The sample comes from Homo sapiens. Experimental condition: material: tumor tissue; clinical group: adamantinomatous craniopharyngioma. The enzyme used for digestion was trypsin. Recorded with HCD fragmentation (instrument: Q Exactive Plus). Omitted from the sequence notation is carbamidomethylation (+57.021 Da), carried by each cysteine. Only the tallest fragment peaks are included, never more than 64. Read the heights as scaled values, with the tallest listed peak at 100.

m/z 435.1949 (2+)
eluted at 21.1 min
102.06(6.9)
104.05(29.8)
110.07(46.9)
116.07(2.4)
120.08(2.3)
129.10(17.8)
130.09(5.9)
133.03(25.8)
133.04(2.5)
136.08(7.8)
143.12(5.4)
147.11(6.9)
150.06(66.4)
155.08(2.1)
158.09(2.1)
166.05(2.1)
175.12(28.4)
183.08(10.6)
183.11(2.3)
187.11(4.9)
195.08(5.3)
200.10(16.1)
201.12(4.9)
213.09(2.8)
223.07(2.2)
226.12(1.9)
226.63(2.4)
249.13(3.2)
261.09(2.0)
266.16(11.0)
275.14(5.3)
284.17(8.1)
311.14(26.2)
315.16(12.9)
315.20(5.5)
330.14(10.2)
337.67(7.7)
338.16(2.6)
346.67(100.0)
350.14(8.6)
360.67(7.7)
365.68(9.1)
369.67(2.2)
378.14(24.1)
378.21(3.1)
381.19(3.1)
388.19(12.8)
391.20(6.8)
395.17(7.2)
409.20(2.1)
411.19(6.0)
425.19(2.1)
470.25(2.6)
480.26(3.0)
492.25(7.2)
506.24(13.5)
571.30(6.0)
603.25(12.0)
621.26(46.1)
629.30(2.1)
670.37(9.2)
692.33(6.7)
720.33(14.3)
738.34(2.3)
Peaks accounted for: 150.06: y1, 249.13: y2, 492.25: y4, 315.16: y5^2, 378.14: b3, 506.24: b4, 621.26: b5, 311.14: b5^2, 720.33: b6, 360.67: b6^2, 223.07: b2-H2O, 603.25: b5-H2O, 213.09: a2, 350.14: a3, 692.33: a6, 266.16: internal HK, 381.19: internal HKD, 480.26: internal HKDV, 102.06: imm(E), 104.05: imm(M), 110.07: imm(H)
Sequence: [Gln->pyro-Glu]-QEHKDVM
Confidence in the match: confident
Monoisotopic mass: 868.3749 Da
Matched intensity: 49%
Bond coverage: 5 of 6
From protein: Glial fibrillary acidic protein (GFAP, P14136)
Location: 426-432
Precursor neutral mass: 868.375 Da
Residues the ladder does not order: Q1-E2